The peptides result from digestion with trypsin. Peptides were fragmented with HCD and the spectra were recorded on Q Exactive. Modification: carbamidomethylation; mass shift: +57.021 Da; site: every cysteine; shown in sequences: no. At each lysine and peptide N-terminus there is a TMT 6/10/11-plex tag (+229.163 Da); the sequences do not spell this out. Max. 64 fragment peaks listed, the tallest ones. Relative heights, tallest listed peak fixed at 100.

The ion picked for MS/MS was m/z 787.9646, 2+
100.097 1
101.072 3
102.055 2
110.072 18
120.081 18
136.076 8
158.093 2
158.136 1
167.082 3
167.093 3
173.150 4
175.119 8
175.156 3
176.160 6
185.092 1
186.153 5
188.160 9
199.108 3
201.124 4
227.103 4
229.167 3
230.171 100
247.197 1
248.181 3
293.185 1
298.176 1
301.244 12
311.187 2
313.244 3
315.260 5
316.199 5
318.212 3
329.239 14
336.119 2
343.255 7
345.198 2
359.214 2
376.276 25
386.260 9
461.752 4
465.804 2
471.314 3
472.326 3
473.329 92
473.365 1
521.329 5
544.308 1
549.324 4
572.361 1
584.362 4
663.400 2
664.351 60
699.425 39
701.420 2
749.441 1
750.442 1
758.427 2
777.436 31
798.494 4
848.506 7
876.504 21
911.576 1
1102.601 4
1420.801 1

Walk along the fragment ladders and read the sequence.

The precursor ion (m/z 787.9646, charge 2+) has a neutral mass of 1573.915 Da.

y series (read from the C-terminus; start 19.018, water plus a proton):
y1 376.276: +357.258 = K(+229.16)
y2 473.329: +97.053 = P
y4 699.425: +226.096 = possibly E + P (order not shown)
y5 798.494: +99.069 = V
y6 911.576: +113.082 = L/I
Last y ion to whole peptide (MH+): 663.35 = a gap that this step does not resolve

Reading from the N-terminal end, the b series starts at a proton (1.007):
b1 329.239: +328.232 = V with the terminal +229.16
b2 386.260: +57.021 = G
b3 549.324: +163.064 = Y
b4 664.351: +115.027 = D
b5 777.436: +113.085 = L/I
b6 876.504: +99.068 = V
b8 1102.601: +226.097 = possibly E + P (order not shown)
Delta (MH+ - H2O - last b): 454.31 = possibly K(+229.16) + P (order not shown)

Partial sequence: VGYDLV[gap 226.097]PK. Each L may be isoleucine.

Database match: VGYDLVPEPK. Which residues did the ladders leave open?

PE accounts for the 226.097 gap (calc. 226.095).
Its calculated mass is 1573.912 Da, and the precursor gives 1573.915.

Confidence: confident, 99%
Matched peaks: 376.28 (y1), 473.33 (y2), 699.43 (y4), 798.49 (y5), 911.58 (y6), 329.24 (b1), 386.26 (b2), 549.32 (b3), 664.35 (b4), 777.44 (b5), 876.50 (b6), 1102.60 (b8), 584.36 (y3-H2O), 301.24 (a1), 521.33 (a3), 749.44 (a5), 848.51 (a6), 199.11 (int(PE-CO)), 227.10 (int(PE)), 336.12 (int(GYD)), 102.06 (imm(E)), 136.08 (imm(Y)), 230.17 (cleaved tag)